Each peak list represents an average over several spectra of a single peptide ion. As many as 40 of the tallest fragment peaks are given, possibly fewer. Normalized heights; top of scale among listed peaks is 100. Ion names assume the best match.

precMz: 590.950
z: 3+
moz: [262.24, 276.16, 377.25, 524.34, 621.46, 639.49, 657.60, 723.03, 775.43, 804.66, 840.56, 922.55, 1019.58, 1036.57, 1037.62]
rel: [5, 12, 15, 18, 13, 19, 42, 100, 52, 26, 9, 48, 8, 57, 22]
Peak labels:
m/z 723.03: y12^2+
m/z 1036.57: y8
m/z 775.43: y6
m/z 922.55: y7
m/z 657.60: y11-H2O^2+
m/z 804.66: y13^2+
m/z 1037.62: y8 isotope
m/z 524.34: y4
m/z 377.25: y3
m/z 276.16: y2
m/z 1019.58: y8-NH3
Match: YYIGTHNFHNFTTR, probability 99%
Modified residues: none; Formula: C82H111N23O22; Cleavages seen: 8 of 13; Order not fixed by the main ion series: I3-H6, H9-N10, T13-R14

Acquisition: The sample comes from Zea mays. Fragmentation: HCD. MS2 resolution: low (0.5 m/z tolerance).